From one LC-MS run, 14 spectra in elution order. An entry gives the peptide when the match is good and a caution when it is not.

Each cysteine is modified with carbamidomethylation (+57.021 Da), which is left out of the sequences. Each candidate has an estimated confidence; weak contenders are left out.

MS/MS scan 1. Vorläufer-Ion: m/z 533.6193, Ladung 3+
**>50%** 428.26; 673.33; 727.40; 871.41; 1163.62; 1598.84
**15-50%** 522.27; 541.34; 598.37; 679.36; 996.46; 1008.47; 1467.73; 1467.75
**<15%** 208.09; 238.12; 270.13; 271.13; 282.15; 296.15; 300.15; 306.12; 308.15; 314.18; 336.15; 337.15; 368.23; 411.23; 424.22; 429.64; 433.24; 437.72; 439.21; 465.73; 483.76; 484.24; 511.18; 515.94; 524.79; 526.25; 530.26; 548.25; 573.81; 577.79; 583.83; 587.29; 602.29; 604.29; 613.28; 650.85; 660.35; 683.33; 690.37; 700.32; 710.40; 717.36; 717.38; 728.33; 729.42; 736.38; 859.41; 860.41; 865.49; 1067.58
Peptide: LQGHPTTHEGLPGVR
Posterior probability: 0.99
Order not shown by the fragments: L1-Q2, P5-H8, P12-R15
Peak assignments:
  1163.62 y11
  428.26 y4
  1598.84 prec
  727.40 y7
  598.37 y6
  1467.75 y14-H2O
  541.34 y5
  679.36 y13²⁺
  411.23 y4-NH3
  314.18 y3-NH3
  524.79 y10-H2O²⁺
  650.85 y12²⁺
  282.15 b3-NH3
  710.40 y7-NH3
  577.79 b11-NH3²⁺
  424.22 y8-NH3²⁺
  717.36 b7-H2O

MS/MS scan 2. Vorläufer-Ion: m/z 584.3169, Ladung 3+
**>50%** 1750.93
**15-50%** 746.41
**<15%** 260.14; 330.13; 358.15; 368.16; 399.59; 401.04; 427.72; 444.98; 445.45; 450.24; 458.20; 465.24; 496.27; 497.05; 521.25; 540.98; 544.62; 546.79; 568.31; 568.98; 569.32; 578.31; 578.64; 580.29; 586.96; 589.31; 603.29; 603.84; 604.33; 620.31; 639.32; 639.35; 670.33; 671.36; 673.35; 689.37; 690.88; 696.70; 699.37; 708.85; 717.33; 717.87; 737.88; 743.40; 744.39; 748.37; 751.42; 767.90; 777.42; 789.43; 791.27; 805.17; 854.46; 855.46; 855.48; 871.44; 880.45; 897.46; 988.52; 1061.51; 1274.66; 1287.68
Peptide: MKNTALTHIHESLGAK
Posterior probability: 0.90
Protein's organism: Flavobacterium johnsoniae | Order not shown by the fragments: M1-K2, T4-L6, I9-H10, E11-K16
Peak assignments:
  1750.93 prec
  746.41 y14²⁺
  737.88 y14-NH3²⁺
  260.14 b2
  578.64 prec-NH3³⁺
  546.79 y10²⁺
  496.27 y9²⁺
  578.31 prec-H2O³⁺
  689.37 y13²⁺
  458.20 b4-NH3
  854.46 y8
  897.46 b8
  604.33 y6
  880.45 b8-NH3

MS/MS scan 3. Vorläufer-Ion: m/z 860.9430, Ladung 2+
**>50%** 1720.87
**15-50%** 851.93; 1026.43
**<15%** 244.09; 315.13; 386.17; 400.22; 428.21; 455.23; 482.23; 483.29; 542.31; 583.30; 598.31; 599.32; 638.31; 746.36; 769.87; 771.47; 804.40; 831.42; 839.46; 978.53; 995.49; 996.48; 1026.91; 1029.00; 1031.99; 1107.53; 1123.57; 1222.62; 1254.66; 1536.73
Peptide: IANEAVQIHGGYGYTK
Posterior probability: 0.90
Order not shown by the fragments: N3-E4, H9-K16
Peak assignments:
  1720.87 prec
  851.93 prec-H2O²⁺
  482.23 b5-NH3
  315.13 internal ANE
  386.17 internal ANEA
  804.40 y15²⁺
  400.22 a4
  1123.57 y10
  428.21 b4
  1222.62 y11
  839.46 b8
  1536.73 y14
  995.49 y9
  598.31 b6

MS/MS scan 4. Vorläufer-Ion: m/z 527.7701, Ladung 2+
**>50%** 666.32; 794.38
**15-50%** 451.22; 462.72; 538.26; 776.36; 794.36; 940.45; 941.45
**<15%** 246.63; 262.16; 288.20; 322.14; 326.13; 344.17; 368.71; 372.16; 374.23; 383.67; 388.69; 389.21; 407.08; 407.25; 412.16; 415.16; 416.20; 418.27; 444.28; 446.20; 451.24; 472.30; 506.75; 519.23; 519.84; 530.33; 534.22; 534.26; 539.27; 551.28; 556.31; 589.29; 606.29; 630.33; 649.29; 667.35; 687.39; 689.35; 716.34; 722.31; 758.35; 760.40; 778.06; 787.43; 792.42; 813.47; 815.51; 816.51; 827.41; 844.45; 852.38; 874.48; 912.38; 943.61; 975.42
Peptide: LFQQSFER
Posterior probability: 0.99
Order not shown by the fragments: F6-R8
Peak assignments:
  794.38 y6
  666.32 y5
  941.45 y7
  776.36 y6-H2O
  538.26 y4
  451.22 y3
  462.72 y7-NH3²⁺
  649.29 y5-NH3
  388.69 y6-H2O²⁺
  389.21 b3

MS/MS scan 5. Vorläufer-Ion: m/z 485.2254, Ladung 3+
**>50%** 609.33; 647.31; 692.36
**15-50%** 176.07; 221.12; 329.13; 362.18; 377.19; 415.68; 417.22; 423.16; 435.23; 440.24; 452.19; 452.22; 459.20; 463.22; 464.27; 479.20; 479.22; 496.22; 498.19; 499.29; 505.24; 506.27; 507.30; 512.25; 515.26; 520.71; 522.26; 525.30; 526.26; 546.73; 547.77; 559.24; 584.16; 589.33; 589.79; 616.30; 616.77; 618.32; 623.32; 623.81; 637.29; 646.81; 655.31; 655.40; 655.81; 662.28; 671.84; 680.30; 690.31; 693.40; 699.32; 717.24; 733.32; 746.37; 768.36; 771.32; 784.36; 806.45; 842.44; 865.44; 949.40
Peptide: GSDTHSLM[Oxidation]FTDVK
Posterior probability: 0.90
Protein's organism: Flavobacterium johnsoniae | Order not shown by the fragments: G1-S2, D3-H5, L7-M8, F9-K13
Peak assignments:
  692.36 y6-CH4SO
  609.33 y5
  435.23 y7²⁺
  680.30 b7-H2O
  655.31 y11²⁺
  690.31 y12-NH3²⁺
  498.19 b5
  646.81 y11-NH3²⁺
  479.22 prec-H2O³⁺

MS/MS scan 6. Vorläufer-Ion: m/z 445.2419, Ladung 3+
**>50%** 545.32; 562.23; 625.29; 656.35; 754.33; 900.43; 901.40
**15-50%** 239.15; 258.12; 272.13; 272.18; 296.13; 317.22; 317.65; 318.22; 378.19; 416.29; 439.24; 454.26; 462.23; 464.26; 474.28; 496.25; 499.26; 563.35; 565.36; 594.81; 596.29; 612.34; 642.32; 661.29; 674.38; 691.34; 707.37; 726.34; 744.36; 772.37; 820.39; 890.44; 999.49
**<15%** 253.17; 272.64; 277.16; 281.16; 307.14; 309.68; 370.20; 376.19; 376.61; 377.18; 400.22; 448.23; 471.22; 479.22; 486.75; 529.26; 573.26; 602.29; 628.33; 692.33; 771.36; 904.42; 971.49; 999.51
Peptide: QIRDEEFVLGK
Posterior probability: 0.90
Order not shown by the fragments: Q1-E5, L9-K11
Peak assignments:
  625.29 b5-NH3
  754.33 b6-NH3
  900.43 b7-H2O
  901.40 b7-NH3
  317.22 y3
  496.25 b4-NH3
  563.35 y5
  416.29 y4
  999.49 b8-H2O
  674.38 y6-H2O
  594.81 y10-NH3²⁺
  642.32 b5
  439.24 prec-H2O³⁺
  377.18 b6-H2O²⁺
  376.19 internal EFV
  771.36 b6

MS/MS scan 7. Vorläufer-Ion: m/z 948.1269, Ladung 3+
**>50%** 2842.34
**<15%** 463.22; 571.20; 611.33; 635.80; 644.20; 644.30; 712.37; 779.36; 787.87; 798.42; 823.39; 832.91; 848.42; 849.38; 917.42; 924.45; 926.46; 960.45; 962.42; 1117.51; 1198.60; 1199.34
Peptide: NAIREDVGPGDYSSLACIPDTAHGQAK
Posterior probability: 0.90
Order not shown by the fragments: N1-V7, G8-G10, D11-Y12, S13-L15, C17-I18, P19-D20, A22-K27
Peak assignments:
  2842.34 prec
  924.45 y9
  644.30 b12²⁺
  917.42 y17²⁺
  798.42 b7
  787.87 b15²⁺
  823.39 b16²⁺
  712.37 y7
  779.36 b15-NH3²⁺
  611.33 y6

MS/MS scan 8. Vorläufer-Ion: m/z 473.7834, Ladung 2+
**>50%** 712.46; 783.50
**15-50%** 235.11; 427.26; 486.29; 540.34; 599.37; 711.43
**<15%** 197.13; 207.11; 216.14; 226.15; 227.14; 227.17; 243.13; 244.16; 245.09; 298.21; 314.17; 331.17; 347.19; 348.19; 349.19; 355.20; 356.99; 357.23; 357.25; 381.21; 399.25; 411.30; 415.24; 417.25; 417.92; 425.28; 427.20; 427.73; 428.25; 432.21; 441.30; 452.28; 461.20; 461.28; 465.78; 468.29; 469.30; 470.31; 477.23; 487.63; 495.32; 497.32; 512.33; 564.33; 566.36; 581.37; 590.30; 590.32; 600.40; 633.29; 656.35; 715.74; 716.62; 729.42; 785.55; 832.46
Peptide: YALIEIPK
Posterior probability: 0.99
Protein's organism: Flavobacterium johnsoniae | Order not shown by the fragments: P7-K8
Peak assignments:
  712.46 y6
  783.50 y7
  599.37 y5
  427.26 internal ALIE
  486.29 y4
  235.11 b2
  244.16 y2
  357.25 y3
  207.11 a2
  243.13 internal IE
  348.19 b3
  461.28 b4
  590.32 b5
  469.30 internal LIEI
  226.15 y2-H2O
  468.29 y4-H2O
  227.14 y2-NH3
  227.17 internal LI
  581.37 y5-H2O
  298.21 internal ALI

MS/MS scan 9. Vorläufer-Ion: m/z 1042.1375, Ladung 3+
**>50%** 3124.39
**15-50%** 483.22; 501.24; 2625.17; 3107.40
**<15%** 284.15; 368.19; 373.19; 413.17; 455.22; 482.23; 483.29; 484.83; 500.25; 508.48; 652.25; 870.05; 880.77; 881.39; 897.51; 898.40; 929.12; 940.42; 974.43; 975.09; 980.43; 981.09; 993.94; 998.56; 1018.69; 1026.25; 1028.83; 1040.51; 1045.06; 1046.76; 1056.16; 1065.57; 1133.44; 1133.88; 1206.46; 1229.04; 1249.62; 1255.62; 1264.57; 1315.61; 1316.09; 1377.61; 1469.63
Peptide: SVANGAPAYWNNPYFERYQNYQNDSR
Posterior probability: 0.60
Runners-up: something unlisted (0.40)
Peak assignments:
  3124.39 prec
  2625.17 y20
  483.22 b6-NH3
  940.42 y14²⁺
  1229.04 y18²⁺
  1264.57 y19²⁺
  482.23 b6-H2O
  500.25 b6
  1469.63 y24²⁺

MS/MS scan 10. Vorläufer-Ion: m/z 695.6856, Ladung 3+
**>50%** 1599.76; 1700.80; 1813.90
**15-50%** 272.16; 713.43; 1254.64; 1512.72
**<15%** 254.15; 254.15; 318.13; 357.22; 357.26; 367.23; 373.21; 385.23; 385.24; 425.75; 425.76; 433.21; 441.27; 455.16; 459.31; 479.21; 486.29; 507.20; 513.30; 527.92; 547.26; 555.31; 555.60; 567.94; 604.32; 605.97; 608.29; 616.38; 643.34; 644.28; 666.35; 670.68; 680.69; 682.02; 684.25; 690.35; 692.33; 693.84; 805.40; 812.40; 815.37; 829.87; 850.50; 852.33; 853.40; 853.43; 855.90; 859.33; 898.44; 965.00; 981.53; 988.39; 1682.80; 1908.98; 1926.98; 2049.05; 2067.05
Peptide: GTLLTSEECLMHPTIQVR
Posterior probability: 0.99
Order not shown by the fragments: G1-T2, C9-L10, T14-R18
Peak assignments:
  1700.80 y14
  1599.76 y13
  1813.90 y15
  713.43 y6
  1512.72 y12
  1254.64 y10
  272.16 b3
  1926.98 y16
  254.15 b3-H2O
  1908.98 y16-H2O
  385.24 b4
  1682.80 y14-H2O
  425.75 y7²⁺
  486.29 b5
  357.22 y6²⁺
  616.38 y5
  981.53 y8
  555.31 b6-H2O
  318.13 internal TSE
  898.44 y15-H2O²⁺
  367.23 b4-H2O

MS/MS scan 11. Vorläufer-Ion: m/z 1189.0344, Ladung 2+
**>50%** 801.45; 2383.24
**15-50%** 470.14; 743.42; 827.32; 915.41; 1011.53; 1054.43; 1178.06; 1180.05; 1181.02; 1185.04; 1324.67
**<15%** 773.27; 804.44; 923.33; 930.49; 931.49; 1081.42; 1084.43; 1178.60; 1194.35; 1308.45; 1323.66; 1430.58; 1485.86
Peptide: NTSDSYSADIEYTEPITDSLR
Posterior probability: 0.60
Runners-up: something unlisted (0.40)
Peak assignments:
  801.45 y7
  1054.43 b10
  1324.67 y11 isotope
  1180.05 prec-H2O²⁺
  1323.66 y11
  1430.58 b13-NH3
  931.49 y8 isotope
  923.33 b9-H2O
  930.49 y8

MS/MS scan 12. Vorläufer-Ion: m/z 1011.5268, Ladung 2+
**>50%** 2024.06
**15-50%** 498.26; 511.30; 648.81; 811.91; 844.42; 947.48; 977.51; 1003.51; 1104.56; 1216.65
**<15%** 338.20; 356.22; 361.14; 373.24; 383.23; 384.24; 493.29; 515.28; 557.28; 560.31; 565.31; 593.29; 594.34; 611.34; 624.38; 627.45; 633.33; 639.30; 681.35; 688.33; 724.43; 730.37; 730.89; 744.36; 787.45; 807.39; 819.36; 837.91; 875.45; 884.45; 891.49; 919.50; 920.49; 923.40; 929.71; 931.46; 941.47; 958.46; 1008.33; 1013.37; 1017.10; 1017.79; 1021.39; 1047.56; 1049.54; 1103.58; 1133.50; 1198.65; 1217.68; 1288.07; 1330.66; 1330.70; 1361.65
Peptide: VSTIYQNIGVCYLHLNK
Posterior probability: 0.90
Protein's organism: Flavobacterium johnsoniae | Order not shown by the fragments: V1-Q6, G9-V10, H14-K17
Peak assignments:
  511.30 y4
  947.48 y7
  1216.65 y10
  1103.58 y9
  383.23 b4-H2O
  787.45 y6
  891.49 a8
  624.38 y5
  1330.70 y11
  919.50 b8

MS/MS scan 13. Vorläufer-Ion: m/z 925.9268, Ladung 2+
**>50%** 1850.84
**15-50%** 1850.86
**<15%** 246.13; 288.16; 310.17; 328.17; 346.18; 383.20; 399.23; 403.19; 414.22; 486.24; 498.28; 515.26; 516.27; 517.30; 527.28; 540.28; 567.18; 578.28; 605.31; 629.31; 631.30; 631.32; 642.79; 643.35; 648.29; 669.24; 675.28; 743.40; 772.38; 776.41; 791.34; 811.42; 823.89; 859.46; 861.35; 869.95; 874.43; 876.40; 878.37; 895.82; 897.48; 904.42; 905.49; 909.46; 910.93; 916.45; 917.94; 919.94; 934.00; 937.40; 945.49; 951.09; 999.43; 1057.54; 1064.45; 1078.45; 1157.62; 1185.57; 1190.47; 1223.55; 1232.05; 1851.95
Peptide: TPFGIDCSGFTQMVYK
Posterior probability: 0.90
Order not shown by the fragments: T1-F3, F10-Q12, M13-V14, Y15-K16
Peak assignments:
  1850.84 prec
  310.17 y2
  540.28 y4
  498.28 b5-H2O
  516.27 b5
  916.45 y7
  791.34 b7
  403.19 b4
  346.18 b3
  1064.45 b10-H2O
  328.17 b3-H2O
  631.32 b6
  878.37 b8

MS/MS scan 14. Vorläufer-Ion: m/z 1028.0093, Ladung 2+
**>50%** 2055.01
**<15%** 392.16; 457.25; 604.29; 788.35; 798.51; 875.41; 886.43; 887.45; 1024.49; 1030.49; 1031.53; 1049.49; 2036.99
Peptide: YPLTETTSLYSFGGISYR
Posterior probability: 0.60
Runners-up: something unlisted (0.40)
Peak assignments:
  2055.01 prec
  604.29 b5
  1049.49 y9
  886.43 y8
  875.41 b8-H2O
  457.25 b4-H2O

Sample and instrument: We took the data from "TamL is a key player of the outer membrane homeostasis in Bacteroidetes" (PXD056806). organism=Flavobacterium johnsoniae. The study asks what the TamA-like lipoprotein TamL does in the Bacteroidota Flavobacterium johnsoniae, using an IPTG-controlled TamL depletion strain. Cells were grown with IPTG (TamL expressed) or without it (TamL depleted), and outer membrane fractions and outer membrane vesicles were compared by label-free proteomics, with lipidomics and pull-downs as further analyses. Experimental condition: medium: CYE medium. enzyme=trypsin. MS instrument: timsTOF Pro.